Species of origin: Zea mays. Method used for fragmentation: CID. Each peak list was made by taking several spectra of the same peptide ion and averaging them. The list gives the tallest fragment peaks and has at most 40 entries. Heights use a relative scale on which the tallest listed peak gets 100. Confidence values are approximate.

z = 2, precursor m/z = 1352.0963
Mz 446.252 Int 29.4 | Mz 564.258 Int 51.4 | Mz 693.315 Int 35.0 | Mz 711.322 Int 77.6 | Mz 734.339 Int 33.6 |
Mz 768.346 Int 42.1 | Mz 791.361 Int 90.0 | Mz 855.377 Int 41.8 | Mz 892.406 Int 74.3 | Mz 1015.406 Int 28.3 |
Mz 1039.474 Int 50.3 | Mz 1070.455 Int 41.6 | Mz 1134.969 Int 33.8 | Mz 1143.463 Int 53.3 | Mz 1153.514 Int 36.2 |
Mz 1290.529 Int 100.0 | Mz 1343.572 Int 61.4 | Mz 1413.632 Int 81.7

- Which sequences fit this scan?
  AYTVEFGSC(cam)QFPYNFTGC(cam)QDLAK
Assignment confidence: high, 99%
Runners-up: none

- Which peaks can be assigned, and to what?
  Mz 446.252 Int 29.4 y4 | Mz 564.258 Int 51.4 b5 | Mz 693.315 Int 35.0 b6-H2O | Mz 711.322 Int 77.6 b6 | Mz 734.339 Int 33.6 y6 |
Mz 768.346 Int 42.1 b7 | Mz 791.361 Int 90.0 y7 | Mz 855.377 Int 41.8 b8 | Mz 892.406 Int 74.3 y8 | Mz 1015.406 Int 28.3 b9 |
Mz 1039.474 Int 50.3 y9 | Mz 1070.455 Int 41.6 y18^2 | Mz 1134.969 Int 33.8 y19^2 | Mz 1143.463 Int 53.3 b10 | Mz 1153.514 Int 36.2 y10 |
Mz 1290.529 Int 100.0 b11 | Mz 1343.572 Int 61.4 precursor-NH3^2 | Mz 1413.632 Int 81.7 y12